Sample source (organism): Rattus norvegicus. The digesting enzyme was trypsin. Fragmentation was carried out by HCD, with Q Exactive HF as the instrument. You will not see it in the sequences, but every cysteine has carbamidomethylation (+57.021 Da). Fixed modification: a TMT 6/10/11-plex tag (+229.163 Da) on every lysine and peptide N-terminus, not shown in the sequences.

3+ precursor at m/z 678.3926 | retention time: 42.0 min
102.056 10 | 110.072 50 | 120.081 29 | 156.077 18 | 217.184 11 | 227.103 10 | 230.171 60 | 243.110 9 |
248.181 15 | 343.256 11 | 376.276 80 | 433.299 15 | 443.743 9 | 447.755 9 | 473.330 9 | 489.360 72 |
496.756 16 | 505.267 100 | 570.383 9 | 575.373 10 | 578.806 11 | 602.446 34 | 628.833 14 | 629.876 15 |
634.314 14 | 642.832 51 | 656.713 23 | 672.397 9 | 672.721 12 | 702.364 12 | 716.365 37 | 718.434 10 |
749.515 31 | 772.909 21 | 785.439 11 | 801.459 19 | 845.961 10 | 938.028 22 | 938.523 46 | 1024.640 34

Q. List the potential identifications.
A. IHREEDFQFILK
Chance of being right: 0.99

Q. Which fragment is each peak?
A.
102.056  immonium E
110.072  immonium H
120.081  immonium F
230.171  intact tag
343.256  b1+
376.276  y1+
447.755  b5++
489.360  y2+
496.756  b6-NH3++
505.267  b6++
578.806  b7++
602.446  y3+
634.314  b8-NH3++
642.832  b8++
672.721  parent-NH3+++
716.365  b9++
749.515  y4+
772.909  b10++
845.961  y11++
1024.640  y6+

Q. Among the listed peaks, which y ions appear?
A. y1, y2, y3, y4, y6 and y11.

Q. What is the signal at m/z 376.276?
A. The peak at m/z 376.276 is assigned to y1+, which represents the last residue (K), charge 1+.

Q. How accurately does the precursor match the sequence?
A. With a calculated m/z of 678.3910, the error comes to +2.4 ppm.

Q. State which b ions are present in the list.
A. b1, b5, b6, b7, b8, b9 and b10.